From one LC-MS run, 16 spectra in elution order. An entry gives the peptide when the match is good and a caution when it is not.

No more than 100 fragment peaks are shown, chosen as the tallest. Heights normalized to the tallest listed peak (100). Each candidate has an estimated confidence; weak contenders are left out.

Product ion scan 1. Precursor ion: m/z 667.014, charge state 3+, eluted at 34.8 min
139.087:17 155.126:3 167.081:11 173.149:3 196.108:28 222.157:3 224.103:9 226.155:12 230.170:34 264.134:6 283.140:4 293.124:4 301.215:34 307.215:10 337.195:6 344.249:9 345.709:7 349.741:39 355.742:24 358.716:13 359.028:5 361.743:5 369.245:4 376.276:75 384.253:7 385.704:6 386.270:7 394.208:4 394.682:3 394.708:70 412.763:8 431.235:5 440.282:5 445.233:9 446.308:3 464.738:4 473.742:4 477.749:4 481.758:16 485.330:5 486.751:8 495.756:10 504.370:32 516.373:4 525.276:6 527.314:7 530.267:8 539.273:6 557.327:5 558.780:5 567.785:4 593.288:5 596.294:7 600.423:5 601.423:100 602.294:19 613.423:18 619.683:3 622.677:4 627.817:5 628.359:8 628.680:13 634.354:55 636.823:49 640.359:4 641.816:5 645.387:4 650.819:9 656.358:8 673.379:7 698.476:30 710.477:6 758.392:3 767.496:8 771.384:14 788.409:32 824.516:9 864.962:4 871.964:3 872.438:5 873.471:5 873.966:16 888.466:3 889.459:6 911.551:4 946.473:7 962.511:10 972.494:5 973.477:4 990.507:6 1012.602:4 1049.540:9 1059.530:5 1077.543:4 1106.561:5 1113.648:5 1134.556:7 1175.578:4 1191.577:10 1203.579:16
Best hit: none found

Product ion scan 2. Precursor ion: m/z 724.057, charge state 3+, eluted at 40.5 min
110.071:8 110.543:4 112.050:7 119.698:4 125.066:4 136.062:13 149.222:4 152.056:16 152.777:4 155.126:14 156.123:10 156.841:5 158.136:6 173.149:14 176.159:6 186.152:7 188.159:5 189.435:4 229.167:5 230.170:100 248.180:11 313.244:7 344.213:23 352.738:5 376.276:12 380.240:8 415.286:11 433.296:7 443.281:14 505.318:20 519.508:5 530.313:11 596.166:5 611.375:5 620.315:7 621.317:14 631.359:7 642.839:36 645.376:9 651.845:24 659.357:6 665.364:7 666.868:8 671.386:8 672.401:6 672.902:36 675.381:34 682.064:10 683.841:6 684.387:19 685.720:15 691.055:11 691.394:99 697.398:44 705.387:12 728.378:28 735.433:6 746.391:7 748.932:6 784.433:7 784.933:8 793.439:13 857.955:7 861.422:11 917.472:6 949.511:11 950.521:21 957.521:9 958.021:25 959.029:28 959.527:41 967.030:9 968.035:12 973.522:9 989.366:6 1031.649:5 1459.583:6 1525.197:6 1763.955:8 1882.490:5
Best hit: unknown

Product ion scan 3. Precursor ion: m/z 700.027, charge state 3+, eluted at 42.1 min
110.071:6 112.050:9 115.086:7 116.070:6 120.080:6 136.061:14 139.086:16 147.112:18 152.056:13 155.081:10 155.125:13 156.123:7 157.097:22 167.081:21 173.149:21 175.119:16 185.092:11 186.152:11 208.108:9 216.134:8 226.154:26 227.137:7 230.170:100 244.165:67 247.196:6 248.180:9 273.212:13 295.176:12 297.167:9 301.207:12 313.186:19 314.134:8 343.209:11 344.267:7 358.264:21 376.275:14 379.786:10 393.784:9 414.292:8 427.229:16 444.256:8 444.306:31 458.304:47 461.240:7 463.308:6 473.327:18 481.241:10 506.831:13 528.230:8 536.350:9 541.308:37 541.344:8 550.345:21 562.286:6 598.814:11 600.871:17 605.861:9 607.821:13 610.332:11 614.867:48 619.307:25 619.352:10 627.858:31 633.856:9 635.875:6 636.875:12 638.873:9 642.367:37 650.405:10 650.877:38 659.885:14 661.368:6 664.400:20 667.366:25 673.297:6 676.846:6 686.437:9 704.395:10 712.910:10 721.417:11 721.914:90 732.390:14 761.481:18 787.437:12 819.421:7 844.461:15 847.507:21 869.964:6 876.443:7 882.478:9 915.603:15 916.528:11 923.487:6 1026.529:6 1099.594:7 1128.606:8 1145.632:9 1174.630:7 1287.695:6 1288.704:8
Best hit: unassigned

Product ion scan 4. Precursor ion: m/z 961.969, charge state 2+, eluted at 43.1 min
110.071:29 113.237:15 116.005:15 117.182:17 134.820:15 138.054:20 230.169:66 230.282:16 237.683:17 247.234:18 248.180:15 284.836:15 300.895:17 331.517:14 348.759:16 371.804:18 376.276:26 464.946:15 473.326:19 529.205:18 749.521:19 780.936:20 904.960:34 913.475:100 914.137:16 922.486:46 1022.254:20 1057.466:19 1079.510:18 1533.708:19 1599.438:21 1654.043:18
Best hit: no confident match

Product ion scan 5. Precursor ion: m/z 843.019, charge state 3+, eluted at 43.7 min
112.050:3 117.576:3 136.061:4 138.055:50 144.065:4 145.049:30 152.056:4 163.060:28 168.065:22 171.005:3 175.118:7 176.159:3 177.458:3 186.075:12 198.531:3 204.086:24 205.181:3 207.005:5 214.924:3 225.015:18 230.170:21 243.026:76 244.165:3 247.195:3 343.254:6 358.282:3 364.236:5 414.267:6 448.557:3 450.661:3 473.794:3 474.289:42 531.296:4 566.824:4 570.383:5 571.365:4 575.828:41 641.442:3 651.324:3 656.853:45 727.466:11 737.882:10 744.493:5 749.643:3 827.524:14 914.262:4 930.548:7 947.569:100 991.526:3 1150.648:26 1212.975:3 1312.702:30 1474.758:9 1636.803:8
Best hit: unidentified

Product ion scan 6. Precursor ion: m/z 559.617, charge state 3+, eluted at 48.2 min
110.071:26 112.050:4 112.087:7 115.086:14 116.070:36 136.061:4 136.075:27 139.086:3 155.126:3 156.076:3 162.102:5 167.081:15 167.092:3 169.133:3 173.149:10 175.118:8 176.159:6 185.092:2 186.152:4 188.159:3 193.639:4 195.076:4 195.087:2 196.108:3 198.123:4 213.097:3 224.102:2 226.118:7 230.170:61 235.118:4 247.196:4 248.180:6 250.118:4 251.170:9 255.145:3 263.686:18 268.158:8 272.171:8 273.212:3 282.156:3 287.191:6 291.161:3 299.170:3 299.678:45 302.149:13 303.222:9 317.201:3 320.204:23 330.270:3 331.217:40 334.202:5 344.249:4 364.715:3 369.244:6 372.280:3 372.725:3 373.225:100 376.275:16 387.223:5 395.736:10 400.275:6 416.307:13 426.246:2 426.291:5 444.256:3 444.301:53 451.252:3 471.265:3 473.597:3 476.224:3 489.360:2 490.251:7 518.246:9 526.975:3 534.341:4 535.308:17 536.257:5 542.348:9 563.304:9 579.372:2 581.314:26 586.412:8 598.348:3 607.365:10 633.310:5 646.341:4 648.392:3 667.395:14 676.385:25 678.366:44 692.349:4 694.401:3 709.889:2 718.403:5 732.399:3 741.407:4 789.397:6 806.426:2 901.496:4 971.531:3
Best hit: unknown

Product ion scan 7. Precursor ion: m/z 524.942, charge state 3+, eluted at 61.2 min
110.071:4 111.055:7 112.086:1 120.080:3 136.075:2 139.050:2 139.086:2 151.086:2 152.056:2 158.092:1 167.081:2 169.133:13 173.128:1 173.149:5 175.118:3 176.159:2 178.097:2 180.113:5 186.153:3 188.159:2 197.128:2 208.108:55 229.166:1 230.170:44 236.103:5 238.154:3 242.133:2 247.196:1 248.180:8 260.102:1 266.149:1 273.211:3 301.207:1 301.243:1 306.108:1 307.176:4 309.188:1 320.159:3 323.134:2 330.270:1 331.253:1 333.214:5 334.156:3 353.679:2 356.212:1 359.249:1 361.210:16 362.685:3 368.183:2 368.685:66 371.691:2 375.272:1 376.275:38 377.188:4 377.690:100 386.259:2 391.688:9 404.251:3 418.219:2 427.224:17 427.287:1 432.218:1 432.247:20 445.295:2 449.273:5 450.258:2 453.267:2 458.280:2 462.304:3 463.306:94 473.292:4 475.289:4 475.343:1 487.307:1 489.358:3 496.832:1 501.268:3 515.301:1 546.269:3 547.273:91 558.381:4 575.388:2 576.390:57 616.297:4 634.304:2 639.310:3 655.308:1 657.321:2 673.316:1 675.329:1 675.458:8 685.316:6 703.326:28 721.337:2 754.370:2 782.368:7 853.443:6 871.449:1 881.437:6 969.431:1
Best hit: unknown

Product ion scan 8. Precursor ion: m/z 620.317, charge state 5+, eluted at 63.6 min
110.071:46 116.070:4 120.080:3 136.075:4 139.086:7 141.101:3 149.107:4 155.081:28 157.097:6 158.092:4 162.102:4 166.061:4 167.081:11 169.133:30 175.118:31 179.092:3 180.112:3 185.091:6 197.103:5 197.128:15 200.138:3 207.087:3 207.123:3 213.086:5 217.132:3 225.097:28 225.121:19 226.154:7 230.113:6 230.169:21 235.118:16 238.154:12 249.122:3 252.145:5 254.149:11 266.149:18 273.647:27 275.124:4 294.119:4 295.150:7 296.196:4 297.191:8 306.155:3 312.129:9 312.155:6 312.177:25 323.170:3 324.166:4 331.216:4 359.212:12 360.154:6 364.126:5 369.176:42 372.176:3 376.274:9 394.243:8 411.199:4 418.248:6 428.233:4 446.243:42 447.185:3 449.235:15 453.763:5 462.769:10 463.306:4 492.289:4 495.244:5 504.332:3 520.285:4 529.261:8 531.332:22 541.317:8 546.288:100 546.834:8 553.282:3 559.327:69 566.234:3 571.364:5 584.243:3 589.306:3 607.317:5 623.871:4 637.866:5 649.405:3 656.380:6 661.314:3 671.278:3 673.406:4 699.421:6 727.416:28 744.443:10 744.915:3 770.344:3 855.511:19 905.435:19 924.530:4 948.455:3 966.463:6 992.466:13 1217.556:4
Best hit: not identified

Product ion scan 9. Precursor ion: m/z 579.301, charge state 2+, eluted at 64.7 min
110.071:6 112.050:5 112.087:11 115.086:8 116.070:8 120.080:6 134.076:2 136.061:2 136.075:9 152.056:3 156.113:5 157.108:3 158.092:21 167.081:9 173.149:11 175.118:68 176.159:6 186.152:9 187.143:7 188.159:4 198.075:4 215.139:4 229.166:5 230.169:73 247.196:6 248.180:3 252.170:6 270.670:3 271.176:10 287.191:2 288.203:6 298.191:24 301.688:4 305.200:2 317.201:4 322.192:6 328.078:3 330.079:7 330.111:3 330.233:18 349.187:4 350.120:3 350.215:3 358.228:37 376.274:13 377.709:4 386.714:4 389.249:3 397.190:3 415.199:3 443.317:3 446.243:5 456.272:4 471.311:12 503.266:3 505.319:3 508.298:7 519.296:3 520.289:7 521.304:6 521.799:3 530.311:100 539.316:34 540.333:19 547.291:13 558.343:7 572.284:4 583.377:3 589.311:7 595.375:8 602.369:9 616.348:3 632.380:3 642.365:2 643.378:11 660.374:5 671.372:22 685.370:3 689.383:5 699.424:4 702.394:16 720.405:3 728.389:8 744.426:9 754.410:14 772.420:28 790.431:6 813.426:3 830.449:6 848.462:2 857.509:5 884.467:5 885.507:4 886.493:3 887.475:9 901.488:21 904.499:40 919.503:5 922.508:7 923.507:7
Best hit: (tmt)-QLS(ph)MTLR (0.80)
Annotation:
imm R-NH3	112.087
y1-H2O	157.108
y1-NH3	158.092
y1	175.118
whole tag	230.169
y2-NH3	271.176
y2	288.203
a1	330.233
b1	358.228
y3	389.249
a2	443.317
b2	471.311
y4-NH3	503.266
y4	520.289
p-H3PO4^2	530.311
b3-H3PO4	540.333
y5-H3PO4	589.311
b4-H3PO4	671.372
y6-H3PO4	702.394
b5-H3PO4	772.420
b6-H3PO4	885.507

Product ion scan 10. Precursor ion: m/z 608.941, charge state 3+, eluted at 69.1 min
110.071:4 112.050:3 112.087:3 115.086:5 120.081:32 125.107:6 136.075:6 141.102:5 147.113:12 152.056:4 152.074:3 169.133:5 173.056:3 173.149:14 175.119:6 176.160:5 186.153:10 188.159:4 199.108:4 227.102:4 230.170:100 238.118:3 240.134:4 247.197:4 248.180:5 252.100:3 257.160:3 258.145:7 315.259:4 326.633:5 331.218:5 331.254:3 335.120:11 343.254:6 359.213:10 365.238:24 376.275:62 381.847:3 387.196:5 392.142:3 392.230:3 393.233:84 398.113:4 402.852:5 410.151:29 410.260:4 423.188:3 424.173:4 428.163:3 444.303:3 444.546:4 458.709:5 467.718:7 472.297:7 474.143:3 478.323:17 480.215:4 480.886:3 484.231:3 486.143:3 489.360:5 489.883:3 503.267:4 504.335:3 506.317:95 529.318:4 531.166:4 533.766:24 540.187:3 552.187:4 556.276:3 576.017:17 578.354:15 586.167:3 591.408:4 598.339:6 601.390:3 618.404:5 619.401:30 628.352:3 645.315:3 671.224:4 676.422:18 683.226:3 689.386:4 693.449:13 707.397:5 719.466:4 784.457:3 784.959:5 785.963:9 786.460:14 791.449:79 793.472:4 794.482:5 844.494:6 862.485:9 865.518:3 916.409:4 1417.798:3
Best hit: unassigned

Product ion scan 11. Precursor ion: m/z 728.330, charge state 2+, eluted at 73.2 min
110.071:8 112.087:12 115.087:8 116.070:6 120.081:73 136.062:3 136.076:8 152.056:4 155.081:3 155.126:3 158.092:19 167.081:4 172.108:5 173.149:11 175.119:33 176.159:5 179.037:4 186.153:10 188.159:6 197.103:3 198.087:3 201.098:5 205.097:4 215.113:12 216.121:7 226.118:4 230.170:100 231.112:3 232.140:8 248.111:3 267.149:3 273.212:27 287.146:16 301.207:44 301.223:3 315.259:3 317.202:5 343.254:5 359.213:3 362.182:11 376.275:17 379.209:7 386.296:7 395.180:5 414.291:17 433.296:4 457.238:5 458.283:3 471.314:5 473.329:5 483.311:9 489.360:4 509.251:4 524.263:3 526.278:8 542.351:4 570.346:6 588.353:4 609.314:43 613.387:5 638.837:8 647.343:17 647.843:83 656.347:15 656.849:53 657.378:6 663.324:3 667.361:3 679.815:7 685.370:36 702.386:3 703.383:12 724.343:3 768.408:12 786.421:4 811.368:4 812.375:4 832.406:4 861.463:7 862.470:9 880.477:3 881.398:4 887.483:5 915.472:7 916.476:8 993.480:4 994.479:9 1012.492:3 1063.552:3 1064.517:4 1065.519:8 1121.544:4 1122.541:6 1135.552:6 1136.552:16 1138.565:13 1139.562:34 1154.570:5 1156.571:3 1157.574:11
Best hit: (tmt)-AISSDMY(ph)FGR (0.65); else (tmt)-AIS(ph)SDMYFGR (0.10); else (tmt)-AISS(ph)DMYFGR (0.10)
Same sequence; the site is what is uncertain.
From protein: ADP-ribosylation factor GTPase-activating protein 3 (ARFGAP3, Q9NP61)
Location: 426-435
Protein's organism: Homo sapiens
Annotation under the best match:
imm R-NH3	112.087
imm F	120.081
imm Y	136.076
y1-NH3	158.092
y1	175.119
y2-NH3	215.113
whole tag	230.170
y2	232.140
a1	273.212
b1	301.207
y3-NH3	362.182
y3	379.209
a2	386.296
b2	414.291
a3	473.329
b3-H2O	483.311
b4-H2O	570.346
b4	588.353
b5-H2O	685.370
b5	703.383

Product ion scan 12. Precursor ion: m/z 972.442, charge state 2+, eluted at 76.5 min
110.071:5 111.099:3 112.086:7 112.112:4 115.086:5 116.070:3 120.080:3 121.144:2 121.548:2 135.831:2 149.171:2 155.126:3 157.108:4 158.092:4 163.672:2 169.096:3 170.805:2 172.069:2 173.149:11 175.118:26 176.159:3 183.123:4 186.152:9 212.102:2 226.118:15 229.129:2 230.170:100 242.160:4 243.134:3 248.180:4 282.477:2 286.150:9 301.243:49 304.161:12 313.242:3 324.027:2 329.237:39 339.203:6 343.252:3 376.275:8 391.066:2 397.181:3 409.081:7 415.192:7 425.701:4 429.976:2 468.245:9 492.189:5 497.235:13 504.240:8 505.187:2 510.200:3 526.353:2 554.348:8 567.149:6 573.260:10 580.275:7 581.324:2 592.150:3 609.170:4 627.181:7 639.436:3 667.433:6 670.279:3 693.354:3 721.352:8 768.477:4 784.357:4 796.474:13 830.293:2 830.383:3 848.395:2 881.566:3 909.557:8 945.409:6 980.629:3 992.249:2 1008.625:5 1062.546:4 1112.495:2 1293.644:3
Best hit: unassigned

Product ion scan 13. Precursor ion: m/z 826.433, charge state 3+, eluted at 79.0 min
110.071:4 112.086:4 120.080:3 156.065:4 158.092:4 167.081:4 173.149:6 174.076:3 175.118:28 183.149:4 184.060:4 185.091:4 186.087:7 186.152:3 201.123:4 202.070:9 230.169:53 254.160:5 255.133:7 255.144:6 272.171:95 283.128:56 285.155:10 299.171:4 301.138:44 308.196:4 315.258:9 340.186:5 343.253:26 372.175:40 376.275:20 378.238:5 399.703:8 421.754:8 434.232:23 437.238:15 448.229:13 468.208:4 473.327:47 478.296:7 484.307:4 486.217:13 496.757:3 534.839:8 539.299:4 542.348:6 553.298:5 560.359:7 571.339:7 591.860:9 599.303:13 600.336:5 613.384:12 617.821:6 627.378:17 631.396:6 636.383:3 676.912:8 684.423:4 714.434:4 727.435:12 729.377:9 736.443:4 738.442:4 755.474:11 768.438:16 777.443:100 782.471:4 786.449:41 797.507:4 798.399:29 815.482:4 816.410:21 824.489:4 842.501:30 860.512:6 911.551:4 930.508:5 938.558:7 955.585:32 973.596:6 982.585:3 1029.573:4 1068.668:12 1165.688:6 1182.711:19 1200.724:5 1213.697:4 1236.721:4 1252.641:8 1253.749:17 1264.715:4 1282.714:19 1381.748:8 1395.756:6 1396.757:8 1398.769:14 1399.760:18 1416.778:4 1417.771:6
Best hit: not identified

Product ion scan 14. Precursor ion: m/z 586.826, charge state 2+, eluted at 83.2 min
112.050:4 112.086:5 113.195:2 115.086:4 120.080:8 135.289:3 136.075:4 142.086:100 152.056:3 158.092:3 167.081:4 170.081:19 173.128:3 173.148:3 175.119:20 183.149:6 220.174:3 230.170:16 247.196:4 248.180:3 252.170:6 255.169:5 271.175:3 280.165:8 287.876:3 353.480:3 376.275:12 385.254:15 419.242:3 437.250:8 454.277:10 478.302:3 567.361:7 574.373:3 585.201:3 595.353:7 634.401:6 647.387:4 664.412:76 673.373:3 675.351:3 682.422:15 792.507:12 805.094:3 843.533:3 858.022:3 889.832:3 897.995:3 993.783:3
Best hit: unassigned

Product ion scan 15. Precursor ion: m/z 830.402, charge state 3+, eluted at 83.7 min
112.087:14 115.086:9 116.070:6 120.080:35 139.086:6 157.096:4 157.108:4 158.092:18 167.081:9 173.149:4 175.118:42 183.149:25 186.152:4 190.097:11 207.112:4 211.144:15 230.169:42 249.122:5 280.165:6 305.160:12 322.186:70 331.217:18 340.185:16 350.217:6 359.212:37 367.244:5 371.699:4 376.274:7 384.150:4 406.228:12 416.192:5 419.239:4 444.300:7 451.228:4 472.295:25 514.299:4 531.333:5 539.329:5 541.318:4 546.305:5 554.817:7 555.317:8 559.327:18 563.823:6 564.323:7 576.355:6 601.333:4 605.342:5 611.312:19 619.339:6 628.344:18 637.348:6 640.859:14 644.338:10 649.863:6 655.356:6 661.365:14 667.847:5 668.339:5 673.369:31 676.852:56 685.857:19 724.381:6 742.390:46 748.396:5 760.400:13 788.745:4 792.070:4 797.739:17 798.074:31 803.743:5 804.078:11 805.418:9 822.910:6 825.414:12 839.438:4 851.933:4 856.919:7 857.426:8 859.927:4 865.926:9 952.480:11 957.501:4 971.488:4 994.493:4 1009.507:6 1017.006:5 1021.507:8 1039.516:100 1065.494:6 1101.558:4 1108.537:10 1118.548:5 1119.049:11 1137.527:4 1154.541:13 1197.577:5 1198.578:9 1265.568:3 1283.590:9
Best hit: no peptide assigned

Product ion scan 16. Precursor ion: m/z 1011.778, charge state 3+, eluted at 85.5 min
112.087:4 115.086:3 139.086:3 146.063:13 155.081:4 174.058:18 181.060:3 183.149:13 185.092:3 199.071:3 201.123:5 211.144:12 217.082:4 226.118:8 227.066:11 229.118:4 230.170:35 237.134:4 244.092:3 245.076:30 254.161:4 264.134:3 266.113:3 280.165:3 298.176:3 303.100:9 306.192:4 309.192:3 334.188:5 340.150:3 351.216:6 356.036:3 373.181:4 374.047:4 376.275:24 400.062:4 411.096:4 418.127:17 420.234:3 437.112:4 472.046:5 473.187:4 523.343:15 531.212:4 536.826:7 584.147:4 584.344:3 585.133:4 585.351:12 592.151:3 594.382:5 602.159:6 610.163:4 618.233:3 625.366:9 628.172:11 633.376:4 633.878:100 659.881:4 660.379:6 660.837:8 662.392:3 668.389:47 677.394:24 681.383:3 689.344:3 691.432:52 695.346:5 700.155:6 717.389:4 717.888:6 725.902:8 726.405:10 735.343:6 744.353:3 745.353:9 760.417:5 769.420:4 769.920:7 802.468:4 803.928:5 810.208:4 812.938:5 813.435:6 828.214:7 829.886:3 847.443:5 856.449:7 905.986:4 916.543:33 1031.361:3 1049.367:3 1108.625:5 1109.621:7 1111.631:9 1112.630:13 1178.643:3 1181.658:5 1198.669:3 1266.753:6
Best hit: not identified

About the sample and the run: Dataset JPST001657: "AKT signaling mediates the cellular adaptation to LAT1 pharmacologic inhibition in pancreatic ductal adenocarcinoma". Species: Homo sapiens. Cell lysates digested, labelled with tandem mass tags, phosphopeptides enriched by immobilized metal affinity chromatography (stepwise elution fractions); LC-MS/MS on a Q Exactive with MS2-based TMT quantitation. Digest: trypsin. The peptides were measured on Q Exactive.